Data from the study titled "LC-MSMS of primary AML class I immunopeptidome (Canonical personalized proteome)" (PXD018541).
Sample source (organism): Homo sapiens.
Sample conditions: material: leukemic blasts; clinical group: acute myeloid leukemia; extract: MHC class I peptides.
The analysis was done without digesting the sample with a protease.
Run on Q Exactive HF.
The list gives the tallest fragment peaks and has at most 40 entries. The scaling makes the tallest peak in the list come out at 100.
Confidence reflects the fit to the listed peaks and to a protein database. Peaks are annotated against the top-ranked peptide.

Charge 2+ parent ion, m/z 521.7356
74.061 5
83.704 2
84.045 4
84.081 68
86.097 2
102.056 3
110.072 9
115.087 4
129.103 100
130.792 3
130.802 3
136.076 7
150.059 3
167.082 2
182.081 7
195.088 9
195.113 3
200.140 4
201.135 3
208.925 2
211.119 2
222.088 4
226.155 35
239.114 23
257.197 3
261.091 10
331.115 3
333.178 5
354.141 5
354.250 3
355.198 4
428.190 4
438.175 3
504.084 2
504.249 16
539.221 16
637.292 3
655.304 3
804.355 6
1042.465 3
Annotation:
150.059  y1 +M
504.249  y4 +PKE
804.355  y7 +DGQ
239.114  b2 +TH
354.141  b3 +D
539.221  b5 +GQ
261.091  y2-H2O
74.061  a1
211.119  a2
1042.465  parent
355.198  int PKE
438.175  int HDGQ
84.045  E-H2O immonium
84.081  K-NH3 immonium
102.056  E immonium
110.072  H immonium
Potential peptides:
  THDGQPKEM (prob. 99%)
Mods: none
Formula: C42H67N13O16S
Calculated mass: 1041.4549 Da
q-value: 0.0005
Order taken from the database: T1-H2, G4-Q5, P6-E8